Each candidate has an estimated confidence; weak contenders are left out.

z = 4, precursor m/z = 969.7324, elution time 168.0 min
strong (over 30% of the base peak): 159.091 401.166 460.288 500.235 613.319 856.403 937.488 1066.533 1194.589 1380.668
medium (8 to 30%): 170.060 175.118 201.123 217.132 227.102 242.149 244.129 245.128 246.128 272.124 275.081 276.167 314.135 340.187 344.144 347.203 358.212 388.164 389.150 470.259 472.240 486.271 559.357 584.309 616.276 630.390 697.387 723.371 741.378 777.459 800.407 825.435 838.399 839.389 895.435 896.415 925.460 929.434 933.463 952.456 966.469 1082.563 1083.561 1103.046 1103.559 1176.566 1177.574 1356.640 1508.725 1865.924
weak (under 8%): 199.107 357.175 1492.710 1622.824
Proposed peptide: [+57.0215]-VDEVLQDLLNC[+57.0215]LDSPELPFLQWQEC[+57.0215]FAVLATR, probability 0.70
Precursor neutral mass: 3874.900 Da
Ion assignments:
159.091: W immonium
175.118: y1
199.107: PE-CO internal
217.132: PF-CO internal
227.102: PE internal
242.149: LQ internal
244.129: a2
245.128: PF internal
272.124: b2
275.081: NC[+57.0215] internal
276.167: y2
314.135: SPE internal
340.187: PEL internal
344.144: DEV internal
347.203: y3
357.175: LQD internal
358.212: LPF internal
388.164: LNC[+57.0215] internal
389.150: C[+57.0215]LD internal
401.166: b3
460.288: y4
470.259: EVLQ internal
472.240: a4
486.271: PFLQ internal
500.235: b4
559.357: y5
584.309: PELPF internal
613.319: b5
630.390: y6
697.387: PELPFL internal
723.371: b6-H2O
741.378: b6
777.459: y7
800.407: PFLQWQ internal
838.399: b7-H2O
856.403: b7
933.463: y15 2+
937.488: y8
952.456: b8-NH3
1066.533: y9
1082.563: b9
1083.561: b9 isotope
1103.046: y18 2+
1176.566: y10-H2O
1177.574: y10-NH3
1194.589: y10
1356.640: b11
1380.668: y11
1508.725: y12
1865.924: y15

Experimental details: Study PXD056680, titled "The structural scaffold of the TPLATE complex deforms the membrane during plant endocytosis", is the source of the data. The sample under study is from Arabidopsis thaliana. The protease used was trypsin.